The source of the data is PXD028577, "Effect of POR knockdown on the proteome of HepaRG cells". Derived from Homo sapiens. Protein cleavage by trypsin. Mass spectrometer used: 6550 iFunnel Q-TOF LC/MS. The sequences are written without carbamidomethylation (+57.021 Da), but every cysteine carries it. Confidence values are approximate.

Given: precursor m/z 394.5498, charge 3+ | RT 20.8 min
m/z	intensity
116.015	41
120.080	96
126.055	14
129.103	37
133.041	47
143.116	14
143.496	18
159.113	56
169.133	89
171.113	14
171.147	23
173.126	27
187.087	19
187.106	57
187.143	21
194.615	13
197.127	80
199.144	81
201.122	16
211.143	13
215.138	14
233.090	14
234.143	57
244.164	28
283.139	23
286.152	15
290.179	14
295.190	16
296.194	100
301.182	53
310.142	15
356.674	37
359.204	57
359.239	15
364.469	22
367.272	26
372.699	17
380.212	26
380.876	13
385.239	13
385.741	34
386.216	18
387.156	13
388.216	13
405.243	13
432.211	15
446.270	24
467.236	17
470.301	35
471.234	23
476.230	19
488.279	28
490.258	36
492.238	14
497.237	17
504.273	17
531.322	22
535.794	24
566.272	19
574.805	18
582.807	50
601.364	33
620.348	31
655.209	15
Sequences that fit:
1) EKLVFGM[Oxidation]VSR: tentative
2) SSGKGPGNPRPK: speculative
Peak annotations (best match):
mz,ion
283.139,y5++
356.674,y6++
470.301,b4+
504.273,b9++
120.080,F immonium